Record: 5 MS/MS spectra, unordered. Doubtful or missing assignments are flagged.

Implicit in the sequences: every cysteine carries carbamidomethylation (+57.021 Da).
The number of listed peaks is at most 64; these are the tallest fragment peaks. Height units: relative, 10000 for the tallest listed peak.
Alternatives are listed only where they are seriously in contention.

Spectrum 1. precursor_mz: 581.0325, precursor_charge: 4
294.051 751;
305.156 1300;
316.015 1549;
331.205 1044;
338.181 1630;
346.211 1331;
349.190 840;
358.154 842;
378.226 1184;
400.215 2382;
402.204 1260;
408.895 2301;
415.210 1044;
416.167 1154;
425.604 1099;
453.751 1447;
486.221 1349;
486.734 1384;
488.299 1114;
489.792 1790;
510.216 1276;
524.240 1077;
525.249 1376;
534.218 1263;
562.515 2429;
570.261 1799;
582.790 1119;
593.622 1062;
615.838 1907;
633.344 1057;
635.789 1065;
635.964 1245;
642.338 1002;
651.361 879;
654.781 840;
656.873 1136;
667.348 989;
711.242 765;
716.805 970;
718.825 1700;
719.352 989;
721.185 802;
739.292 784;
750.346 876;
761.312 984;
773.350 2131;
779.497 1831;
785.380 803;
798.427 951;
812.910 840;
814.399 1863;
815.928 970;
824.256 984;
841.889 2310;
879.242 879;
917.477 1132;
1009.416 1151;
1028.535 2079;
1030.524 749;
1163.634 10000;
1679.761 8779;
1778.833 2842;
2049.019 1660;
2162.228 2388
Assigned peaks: 570.26 (y4); 654.78 (y10^2); 718.83 (y11^2); 1679.76 (y14); 1778.83 (y15); 593.62 (y15^3); 642.34 (b7)
Leading candidate: SADGVIVSGVKDVDDFFEHER
Estimated probability: 90%

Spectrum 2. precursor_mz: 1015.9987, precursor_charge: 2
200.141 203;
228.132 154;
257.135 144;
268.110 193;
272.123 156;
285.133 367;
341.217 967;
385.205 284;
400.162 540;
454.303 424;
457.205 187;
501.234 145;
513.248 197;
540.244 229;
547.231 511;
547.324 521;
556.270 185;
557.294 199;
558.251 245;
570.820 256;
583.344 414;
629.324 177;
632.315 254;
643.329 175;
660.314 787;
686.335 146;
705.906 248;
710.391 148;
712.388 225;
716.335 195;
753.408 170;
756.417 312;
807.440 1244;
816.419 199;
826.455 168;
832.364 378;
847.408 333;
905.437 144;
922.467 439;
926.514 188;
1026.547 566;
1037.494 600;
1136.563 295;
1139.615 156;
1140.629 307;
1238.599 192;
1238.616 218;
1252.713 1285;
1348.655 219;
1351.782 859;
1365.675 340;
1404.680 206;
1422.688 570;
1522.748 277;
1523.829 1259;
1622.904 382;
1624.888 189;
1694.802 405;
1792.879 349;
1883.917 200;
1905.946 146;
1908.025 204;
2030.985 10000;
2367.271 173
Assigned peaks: 643.33 (y5); 756.42 (y6); 926.51 (y8); 686.34 (y12^2); 816.42 (y14^2); 1883.92 (y16); 285.13 (b2); 400.16 (b3); 547.23 (b4); 660.31 (b5); 832.36 (b7); 257.14 (a2); 632.32 (a5); 2030.99 (precursor)
Leading candidate: FHDFLGDSWGILFSHPR
Estimated probability: 90%

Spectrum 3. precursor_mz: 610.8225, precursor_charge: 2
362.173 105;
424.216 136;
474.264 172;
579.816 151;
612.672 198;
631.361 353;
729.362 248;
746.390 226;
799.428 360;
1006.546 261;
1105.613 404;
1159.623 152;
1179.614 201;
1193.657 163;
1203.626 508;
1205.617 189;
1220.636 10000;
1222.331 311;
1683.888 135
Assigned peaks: 631.36 (y6); 746.39 (y7); 1006.55 (y9); 1105.61 (y10); 362.17 (b3); 729.36 (y7-NH3); 1220.64 (precursor)
Leading candidate: DVFIDSGGVRR
Estimated probability: 90%

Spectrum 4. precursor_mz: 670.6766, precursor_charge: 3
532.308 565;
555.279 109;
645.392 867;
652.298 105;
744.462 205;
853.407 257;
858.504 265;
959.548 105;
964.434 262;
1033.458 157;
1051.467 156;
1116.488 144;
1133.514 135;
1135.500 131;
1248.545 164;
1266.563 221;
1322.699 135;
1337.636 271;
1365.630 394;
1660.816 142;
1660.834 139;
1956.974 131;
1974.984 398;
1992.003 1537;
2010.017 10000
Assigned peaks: 858.50 (y7); 959.55 (y8); 1051.47 (b9); 1033.46 (b9-H2O); 1135.50 (b10-NH3); 1248.55 (b11-NH3); 2010.02 (precursor)
Leading candidate: LQSCYRGEGTLDLAWLK
Estimated probability: 60%
Alternative assignments: something unlisted (40%)

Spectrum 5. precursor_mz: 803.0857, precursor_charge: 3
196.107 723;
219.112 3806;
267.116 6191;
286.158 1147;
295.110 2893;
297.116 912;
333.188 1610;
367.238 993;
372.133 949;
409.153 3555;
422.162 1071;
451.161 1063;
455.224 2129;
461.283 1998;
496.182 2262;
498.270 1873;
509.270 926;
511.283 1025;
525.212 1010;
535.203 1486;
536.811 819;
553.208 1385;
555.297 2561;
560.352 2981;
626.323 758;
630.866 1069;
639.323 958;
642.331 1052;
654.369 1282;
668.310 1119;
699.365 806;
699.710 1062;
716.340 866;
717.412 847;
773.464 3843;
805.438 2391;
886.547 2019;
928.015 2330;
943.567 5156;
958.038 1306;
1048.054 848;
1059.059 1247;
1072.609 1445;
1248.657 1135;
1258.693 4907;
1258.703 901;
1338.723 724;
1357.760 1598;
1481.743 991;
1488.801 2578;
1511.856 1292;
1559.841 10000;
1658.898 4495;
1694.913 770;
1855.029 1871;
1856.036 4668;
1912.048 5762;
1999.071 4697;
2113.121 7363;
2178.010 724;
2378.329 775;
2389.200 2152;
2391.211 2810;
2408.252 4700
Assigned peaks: 333.19 (y3); 461.28 (y4); 560.35 (y5); 773.46 (y7); 886.55 (y8); 943.57 (y9); 1072.61 (y10); 536.81 (y10^2); 1258.69 (y11); 1357.76 (y12); 1488.80 (y13); 1559.84 (y14); 1658.90 (y15); 1855.03 (y17); 928.02 (y17^2); 1912.05 (y18); 1999.07 (y19); 2113.12 (y20); 295.11 (b2); 409.15 (b3); 496.18 (b4); 553.21 (b5); 1048.05 (y20-H2O^2); 535.20 (b5-H2O); 267.12 (a2); 525.21 (a5); 286.16 (int VW)
Leading candidate: YMNSGPVVAMVWEGLNVVKTGR
Estimated probability: 99%

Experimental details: The sample was sourced from Homo sapiens. The study asks how hypoxia promotes glycolysis beyond HIF-1-driven transcription of glycolytic enzymes. Rate-limiting glycolytic enzymes were immunoprecipitated from Caco-2 intestinal epithelial cells kept in normoxia or hypoxia (1% O2), and their interactomes were analysed by mass spectrometry. The proteins had been digested by trypsin. The peptides were measured on Q Exactive. Note that fragments of known charge are reported as if singly charged.